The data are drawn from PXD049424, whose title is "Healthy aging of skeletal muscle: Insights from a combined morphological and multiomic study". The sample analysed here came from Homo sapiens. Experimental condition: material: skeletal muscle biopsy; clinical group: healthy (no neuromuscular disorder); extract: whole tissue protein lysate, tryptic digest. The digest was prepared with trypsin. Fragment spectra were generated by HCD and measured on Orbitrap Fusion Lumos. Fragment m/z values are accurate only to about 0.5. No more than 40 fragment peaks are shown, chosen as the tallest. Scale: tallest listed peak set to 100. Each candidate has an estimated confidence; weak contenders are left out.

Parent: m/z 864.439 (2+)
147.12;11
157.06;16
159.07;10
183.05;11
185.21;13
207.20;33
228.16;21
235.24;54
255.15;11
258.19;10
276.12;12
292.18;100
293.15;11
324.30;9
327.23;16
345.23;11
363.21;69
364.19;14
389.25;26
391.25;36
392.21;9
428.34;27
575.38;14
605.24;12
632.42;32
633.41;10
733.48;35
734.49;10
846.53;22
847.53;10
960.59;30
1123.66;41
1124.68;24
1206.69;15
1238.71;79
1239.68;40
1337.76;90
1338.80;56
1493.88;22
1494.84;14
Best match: YAGVVDYNITGWLEK (high, 99%)
Modifications: none | Matched intensity: 84% | Bonds covered: 13 of 14 | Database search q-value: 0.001 | Protein: Myosin-2 (MYH2, Q9UKX2) | Protein's organism: Homo sapiens | Peptide ends: one end was not made by the enzyme | Order taken from the database: Y1-A2
Peak annotations: 147.12 (y1) | 276.12 (y2) | 389.25 (y3) | 575.38 (y4) | 632.42 (y5) | 733.48 (y6) | 846.53 (y7) | 960.59 (y8) | 1123.66 (y9) | 1238.71 (y10) | 1337.76 (y11) | 1493.88 (y13) | 235.24 (b2) | 292.18 (b3) | 391.25 (b4) | 605.24 (b6) | 258.19 (y2-H2O) | 207.20 (a2) | 363.21 (a4) | 159.07 (immonium W) | 392.21 (b4 13C) | 633.41 (y5 13C) | 734.49 (y6 13C) | 847.53 (y7 13C) | 1124.68 (y9 13C) | 1239.68 (y10 13C) | 1338.80 (y11 13C) | 1494.84 (y13 13C)